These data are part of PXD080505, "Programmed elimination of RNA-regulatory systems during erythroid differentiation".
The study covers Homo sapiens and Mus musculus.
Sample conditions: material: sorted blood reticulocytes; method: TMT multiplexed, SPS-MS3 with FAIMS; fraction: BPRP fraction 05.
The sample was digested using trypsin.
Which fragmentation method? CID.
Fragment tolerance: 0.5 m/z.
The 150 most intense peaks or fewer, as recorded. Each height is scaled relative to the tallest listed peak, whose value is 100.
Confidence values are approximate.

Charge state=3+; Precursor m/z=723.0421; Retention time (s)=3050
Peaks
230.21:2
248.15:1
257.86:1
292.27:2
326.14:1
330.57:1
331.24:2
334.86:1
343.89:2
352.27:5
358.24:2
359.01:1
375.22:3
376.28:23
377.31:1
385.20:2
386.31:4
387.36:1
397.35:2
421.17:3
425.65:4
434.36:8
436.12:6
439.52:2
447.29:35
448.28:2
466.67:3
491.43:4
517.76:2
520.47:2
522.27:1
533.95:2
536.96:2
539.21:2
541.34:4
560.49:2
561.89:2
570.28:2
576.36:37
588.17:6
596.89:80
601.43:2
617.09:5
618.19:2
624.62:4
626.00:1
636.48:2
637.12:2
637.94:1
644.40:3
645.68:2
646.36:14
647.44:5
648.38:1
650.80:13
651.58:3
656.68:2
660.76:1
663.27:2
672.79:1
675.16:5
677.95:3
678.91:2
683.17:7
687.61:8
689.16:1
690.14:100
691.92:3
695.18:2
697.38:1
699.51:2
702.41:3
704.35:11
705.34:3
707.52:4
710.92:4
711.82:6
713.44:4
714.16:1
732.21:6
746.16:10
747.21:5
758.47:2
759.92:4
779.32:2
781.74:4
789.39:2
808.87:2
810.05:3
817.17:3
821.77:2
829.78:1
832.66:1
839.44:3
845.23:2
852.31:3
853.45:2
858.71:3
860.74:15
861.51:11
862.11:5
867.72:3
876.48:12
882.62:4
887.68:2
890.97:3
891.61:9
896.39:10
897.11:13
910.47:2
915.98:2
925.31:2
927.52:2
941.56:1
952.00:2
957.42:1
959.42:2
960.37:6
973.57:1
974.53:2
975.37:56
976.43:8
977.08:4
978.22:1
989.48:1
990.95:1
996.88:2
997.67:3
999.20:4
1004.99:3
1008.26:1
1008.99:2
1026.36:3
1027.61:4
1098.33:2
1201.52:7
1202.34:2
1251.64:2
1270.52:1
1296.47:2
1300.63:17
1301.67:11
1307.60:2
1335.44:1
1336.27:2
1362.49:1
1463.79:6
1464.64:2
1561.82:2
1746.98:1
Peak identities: 376.28 is y1; 447.29 is y2; 576.36 is y3; 704.35 is y4; 596.89 is y8²⁺; 646.36 is y9²⁺; 891.61 is y13²⁺; 1004.99 is y15²⁺; 386.31 is b4; 713.44 is b7; 876.48 is b8; 975.37 is b9; 1201.52 is b11; 1300.63 is b12; 650.80 is b12²⁺; 1463.79 is b13; 860.74 is b15²⁺; 896.39 is b16²⁺; 377.31 is y1 isotope; 387.36 is b4 isotope; 448.28 is y2 isotope; 705.34 is y4 isotope; 976.43 is b9 isotope; 1202.34 is b11 isotope; 1301.67 is b12 isotope; 1464.64 is b13 isotope
Peptide call: TGQVPTEYVPEVYQEAK[TMT6plex] 99%
Intensity explained: 46%; Cleavages seen: 11 of 16; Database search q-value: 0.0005; Observed mass: 2166.104 Da